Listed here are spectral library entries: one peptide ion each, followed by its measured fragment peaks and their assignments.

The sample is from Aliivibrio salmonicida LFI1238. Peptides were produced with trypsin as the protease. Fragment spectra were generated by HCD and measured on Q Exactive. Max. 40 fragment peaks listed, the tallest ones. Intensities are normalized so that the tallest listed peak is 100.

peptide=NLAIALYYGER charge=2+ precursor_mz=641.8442
110.072 Th, 5
120.081 Th, 41
129.102 Th, 16
136.076 Th, 12 imm(Y)
141.102 Th, 10
147.113 Th, 5
155.118 Th, 15
157.134 Th, 11 int. LA-CO
159.092 Th, 5
169.097 Th, 10
175.119 Th, 19 y1
183.113 Th, 20
185.128 Th, 13 int. LA
185.165 Th, 7
186.124 Th, 13
200.139 Th, 97 a2
211.108 Th, 15 b2-NH3
217.137 Th, 8
228.134 Th, 100 b2
233.165 Th, 18
235.108 Th, 5
240.134 Th, 13
254.150 Th, 6
256.165 Th, 7 int. AIA
261.160 Th, 4
263.102 Th, 9
271.176 Th, 6 a3
281.160 Th, 7 b3-H2O
282.145 Th, 12 b3-NH3
299.171 Th, 71 b3
361.183 Th, 8 y3
412.254 Th, 5 b4
507.220 Th, 5 y4-NH3
524.246 Th, 11 y4
687.308 Th, 19 y5
733.384 Th, 5
800.393 Th, 20 y6
871.430 Th, 47 y7
984.514 Th, 26 y8
1055.552 Th, 23 y9
Estimated confidence: 99%

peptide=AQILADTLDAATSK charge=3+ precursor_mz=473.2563
102.055 Th, 20
129.102 Th, 32 y1-H2O
147.113 Th, 21 y1
157.133 Th, 12 int. LA-CO
159.076 Th, 18 int. AD-CO
166.050 Th, 11
175.119 Th, 15
183.076 Th, 31 b2-NH3
185.128 Th, 11 int. LA
187.071 Th, 26 int. AD
187.144 Th, 17 int. TL-CO
199.180 Th, 26 int. IL-CO
200.103 Th, 100 b2
215.139 Th, 26 int. TL
216.134 Th, 13 y2-H2O
217.082 Th, 11 int. DT
227.175 Th, 19 int. IL
234.145 Th, 45 y2
243.134 Th, 22
258.108 Th, 17 int. DAA
275.081 Th, 10
303.177 Th, 13
313.187 Th, 49 b3
335.192 Th, 38 y3
358.117 Th, 14
376.128 Th, 15
390.209 Th, 24
406.229 Th, 22 y4
426.271 Th, 11 b4
432.220 Th, 13
477.267 Th, 36 y5
489.212 Th, 11
505.236 Th, 26
574.281 Th, 10 y6-H2O
576.273 Th, 35
592.293 Th, 93 y6
640.414 Th, 11
689.356 Th, 14
704.411 Th, 11
705.373 Th, 12 y7
Estimated confidence: 99%

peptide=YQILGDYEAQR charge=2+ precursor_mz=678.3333
101.071 Th, 4 imm(Q)
129.102 Th, 4
136.076 Th, 100 imm(Y)
147.113 Th, 4
173.128 Th, 8
175.119 Th, 10 y1
181.061 Th, 4
181.097 Th, 46
183.113 Th, 4
197.128 Th, 4
199.181 Th, 5
201.123 Th, 9
214.155 Th, 4
216.098 Th, 9
240.134 Th, 10
258.076 Th, 4
258.145 Th, 7
260.197 Th, 5
264.134 Th, 4 a2
275.102 Th, 17 b2-NH3
287.171 Th, 5
292.129 Th, 90 b2
301.187 Th, 8
315.166 Th, 9
329.182 Th, 11
374.214 Th, 7 y3
400.255 Th, 4
405.213 Th, 14 b3
456.318 Th, 10
511.287 Th, 4
543.351 Th, 6
666.320 Th, 18 y5
729.413 Th, 20
781.346 Th, 4 y6
828.482 Th, 9
838.368 Th, 31 y7
929.530 Th, 20
951.452 Th, 26 y8
1028.599 Th, 6
1064.537 Th, 21 y9
Estimated confidence: 99%

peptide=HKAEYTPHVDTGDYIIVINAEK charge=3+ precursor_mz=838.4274
207.124 Th, 25 int. PH-CO
227.102 Th, 18
235.119 Th, 69 int. PH
248.150 Th, 73 b2-H2O
258.145 Th, 34 y2-H2O
266.161 Th, 92 b2
274.187 Th, 17
276.155 Th, 24 y2
319.188 Th, 18 b3-H2O
342.129 Th, 32
347.192 Th, 37 y3
413.167 Th, 19
414.205 Th, 21 b7^2
444.208 Th, 19 y4-NH3
449.215 Th, 25 b4-NH3
461.235 Th, 92 y4
468.738 Th, 40
482.735 Th, 100 b8^2
532.271 Th, 28 b9^2
574.319 Th, 67 y5
589.783 Th, 37 b10^2
673.387 Th, 55 y6
726.328 Th, 40 b13^2
730.351 Th, 45 b6
786.471 Th, 58 y7
807.862 Th, 52 b14^2
850.402 Th, 32
864.405 Th, 54 b15^2
892.461 Th, 34 y16^2
899.553 Th, 24 y8
920.946 Th, 38 b16^2
948.462 Th, 25
949.466 Th, 35
970.483 Th, 22 b17^2
1062.618 Th, 25 y9
1124.562 Th, 38 y20^2
1234.666 Th, 20 y11
1335.713 Th, 28 y12
1450.743 Th, 69 y13
1549.810 Th, 28 y14
Estimated confidence: 99%

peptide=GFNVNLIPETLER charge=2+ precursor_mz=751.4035
120.081 Th, 50 imm(F)
129.102 Th, 26
130.086 Th, 10
136.076 Th, 19
143.118 Th, 11
147.113 Th, 11
157.133 Th, 17
158.092 Th, 7 y1-NH3
169.097 Th, 6
171.113 Th, 6
175.119 Th, 20 y1
177.102 Th, 29 a2
185.128 Th, 16
186.087 Th, 6
186.124 Th, 15 int. NV-CO
199.108 Th, 5 int. PE-CO
200.139 Th, 6 int. NL-CO
201.123 Th, 7
205.097 Th, 23 b2
214.118 Th, 16 int. NV
218.150 Th, 6
227.102 Th, 6 int. PE
228.134 Th, 7 int. NL
240.134 Th, 5
256.165 Th, 9
262.118 Th, 6 int. FN
319.140 Th, 31 b3
328.164 Th, 7
390.213 Th, 7 a4
418.208 Th, 7 b4
470.203 Th, 6
515.224 Th, 8 b5-NH3
518.293 Th, 10 y4
628.307 Th, 7 b6-NH3
645.334 Th, 5 b6
744.388 Th, 100 y6
857.472 Th, 32 y7
970.556 Th, 15 y8
1084.599 Th, 30 y9
1183.667 Th, 5 y10
Estimated confidence: 99%

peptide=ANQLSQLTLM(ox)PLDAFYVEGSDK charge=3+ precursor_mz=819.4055
169.061 Th, 11 b2-NH3
180.102 Th, 21
183.149 Th, 42 int. PL-CO
186.087 Th, 26 b2
187.144 Th, 19 int. LT-CO
197.128 Th, 12 int. LT-H2O
211.144 Th, 13 int. PL
215.139 Th, 18 int. LT
216.098 Th, 17 int. SQ
243.108 Th, 11 int. NQ
261.126 Th, 9 int. LM(ox)
297.119 Th, 15 b3-NH3
311.171 Th, 9 int. QLS-H2O
314.146 Th, 50 b3
326.171 Th, 53 int. PLD
329.181 Th, 9 int. QLS
349.172 Th, 9 y3
365.181 Th, 13
382.208 Th, 12
397.208 Th, 19 int. PLDA
406.193 Th, 44 y4
412.219 Th, 12
419.724 Th, 12
427.230 Th, 21 b4
517.225 Th, 14 y5-H2O
525.302 Th, 11
535.236 Th, 36 y5
544.277 Th, 10 int. PLDAF
634.304 Th, 36 y6
670.822 Th, 14 y12^2
707.339 Th, 10 int. PLDAFY
755.404 Th, 10 b7
797.366 Th, 42 y7
838.441 Th, 17 b8-H2O
944.436 Th, 32 y8
951.523 Th, 10 b9-H2O
1015.472 Th, 35 y9
1130.499 Th, 62 y10
1243.584 Th, 11 y11
1340.636 Th, 100 y12
Estimated confidence: 99%